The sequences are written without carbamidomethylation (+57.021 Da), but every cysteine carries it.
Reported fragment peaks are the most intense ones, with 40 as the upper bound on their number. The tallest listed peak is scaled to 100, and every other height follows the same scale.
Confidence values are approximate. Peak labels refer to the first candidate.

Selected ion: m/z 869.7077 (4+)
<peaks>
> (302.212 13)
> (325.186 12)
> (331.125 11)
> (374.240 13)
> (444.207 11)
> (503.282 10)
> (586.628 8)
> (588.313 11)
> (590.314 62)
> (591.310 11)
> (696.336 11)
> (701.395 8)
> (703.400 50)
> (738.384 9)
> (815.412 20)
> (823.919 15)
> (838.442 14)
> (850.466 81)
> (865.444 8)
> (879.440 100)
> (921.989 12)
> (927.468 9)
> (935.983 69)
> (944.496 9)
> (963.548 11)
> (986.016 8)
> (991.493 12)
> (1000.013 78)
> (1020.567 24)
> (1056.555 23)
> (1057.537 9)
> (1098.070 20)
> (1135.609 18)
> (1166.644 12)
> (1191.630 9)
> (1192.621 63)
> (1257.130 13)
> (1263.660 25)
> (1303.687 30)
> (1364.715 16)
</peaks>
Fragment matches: y3 at 374.24, y4 at 503.28, y5 at 590.31, y6 at 703.40, y7 at 850.47, y8 at 963.55, y9 at 1020.57, y10 at 1135.61, y11 at 1192.62, y12 at 1263.66, y13 at 1364.72, b5 at 588.31, b6 at 701.40, b10 at 1166.64, b11 at 1303.69, b14(2+) at 815.41, b15(2+) at 879.44, b15(3+) at 586.63, b16(2+) at 935.98, b17(2+) at 1000.01, b18(2+) at 1056.56, b19(3+) at 738.38, b23(2+) at 1257.13, b16-17(2+) at 927.47, b17-17(2+) at 991.49, b19-18(2+) at 1098.07, p-17(4+) at 865.44, internal SEN at 331.13, internal ISEN at 444.21
Candidate: AFQQLLHTLNHPDNQLQLTAGN[Deamidated]GLFISENIK
ID confidence: very strong, 98%
PTMs: deamidation on N22
Formula: C155H243N43O48
Precursor error: +3.5 ppm
Bonds covered: 19 of 30
Precursor neutral mass: 3474.802 Da
Order taken from the database: A1-L5, H7-N10, P12-N14, N29-K31

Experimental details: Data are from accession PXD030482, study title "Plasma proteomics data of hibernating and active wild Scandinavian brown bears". Sample species: Ursus arctos arctos. Experimental condition: material: blood plasma (EDTA); extract: 50K MWCO filter permeate. Proteolysis: trypsin. For these measurements the instrument was Q Exactive HF and fragmentation was done by HCD.